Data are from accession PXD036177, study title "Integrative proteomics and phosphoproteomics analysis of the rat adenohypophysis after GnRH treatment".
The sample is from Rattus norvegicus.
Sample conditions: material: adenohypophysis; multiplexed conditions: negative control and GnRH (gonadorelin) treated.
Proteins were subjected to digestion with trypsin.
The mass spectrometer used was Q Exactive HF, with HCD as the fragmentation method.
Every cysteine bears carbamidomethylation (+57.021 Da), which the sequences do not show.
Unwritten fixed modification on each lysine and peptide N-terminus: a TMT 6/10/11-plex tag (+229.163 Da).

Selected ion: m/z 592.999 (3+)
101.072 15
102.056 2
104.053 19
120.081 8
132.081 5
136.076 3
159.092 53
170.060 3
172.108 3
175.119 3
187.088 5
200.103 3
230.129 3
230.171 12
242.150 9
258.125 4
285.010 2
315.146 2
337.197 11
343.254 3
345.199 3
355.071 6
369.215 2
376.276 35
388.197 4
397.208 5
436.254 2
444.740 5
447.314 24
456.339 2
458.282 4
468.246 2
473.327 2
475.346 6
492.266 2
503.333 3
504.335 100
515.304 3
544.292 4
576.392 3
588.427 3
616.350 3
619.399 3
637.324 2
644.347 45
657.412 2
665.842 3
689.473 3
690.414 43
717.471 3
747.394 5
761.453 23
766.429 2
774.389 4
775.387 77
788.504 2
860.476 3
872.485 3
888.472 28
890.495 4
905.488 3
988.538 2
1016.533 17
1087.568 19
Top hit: DLGEMLQAWGAK
Est. probability: 0.99
Chemical formula: C74[13C]8H131N17[15N]2O22S | Bonds covered: 11 of 11 | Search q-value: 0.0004 | Stretches of unproven order: none
Explained peaks: {"101.072": "immonium Q", "102.056": "immonium E", "104.053": "immonium M", "159.092": "immonium W", "172.108": "internal QA-CO", "200.103": "internal QA", "230.129": "internal AW-CO", "230.171": "intact tag", "242.150": "internal LQ", "258.125": "internal AW", "315.146": "internal AWG", "337.197": "y4-NH3(2+)", "345.199": "b1", "376.276": "y1", "447.314": "y2", "458.282": "b2", "504.335": "y3", "515.304": "b3", "616.350": "a4", "644.347": "b4", "690.414": "y4", "747.394": "a5", "761.453": "y5", "775.387": "b5", "860.476": "a6", "872.485": "y6-NH3", "888.472": "b6", "988.538": "a7", "1016.533": "b7", "1087.568": "b8"}